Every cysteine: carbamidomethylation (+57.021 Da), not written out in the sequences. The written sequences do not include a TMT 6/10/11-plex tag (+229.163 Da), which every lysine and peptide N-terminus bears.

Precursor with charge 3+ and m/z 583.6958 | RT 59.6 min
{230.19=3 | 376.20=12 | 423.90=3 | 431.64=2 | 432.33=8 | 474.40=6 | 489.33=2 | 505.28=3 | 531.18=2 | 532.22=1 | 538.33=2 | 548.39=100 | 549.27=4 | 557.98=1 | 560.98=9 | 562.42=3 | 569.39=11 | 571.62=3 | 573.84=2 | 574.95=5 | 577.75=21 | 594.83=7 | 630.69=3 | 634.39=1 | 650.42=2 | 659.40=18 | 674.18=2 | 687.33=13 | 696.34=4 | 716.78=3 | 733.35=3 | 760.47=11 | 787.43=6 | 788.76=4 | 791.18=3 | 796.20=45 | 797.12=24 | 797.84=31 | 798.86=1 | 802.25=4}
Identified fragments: y1 +K = 376.20, y2 +K = 733.35, y3++ +I = 423.90, y4++ +T = 474.40, y6++ +LQ = 594.83, y7++ +E = 659.40, y8++ +D = 716.78, b2 +SD = 432.33, b3 +E = 560.98, b4 +L = 674.18, b5 +Q = 802.25, b8++ +TIK = 687.33, prec-H2O+++ = 577.75
Possible peptides: {"SDELQTIKK": "99%"}
Mods: only the fixed ones
Intensity explained: 28%
From protein: RNA-binding Raly-like protein (Ralyl, Q8BTF8)
Position in protein: 195-203

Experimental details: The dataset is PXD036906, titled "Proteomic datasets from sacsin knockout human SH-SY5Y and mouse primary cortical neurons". organism=Mus musculus. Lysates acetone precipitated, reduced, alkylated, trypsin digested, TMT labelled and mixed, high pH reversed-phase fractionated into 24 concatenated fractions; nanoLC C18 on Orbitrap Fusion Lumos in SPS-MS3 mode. Proteins were subjected to digestion with trypsin. How were the ions fragmented? By CID. Low-resolution MS/MS; allow 0.5 m/z on fragment masses.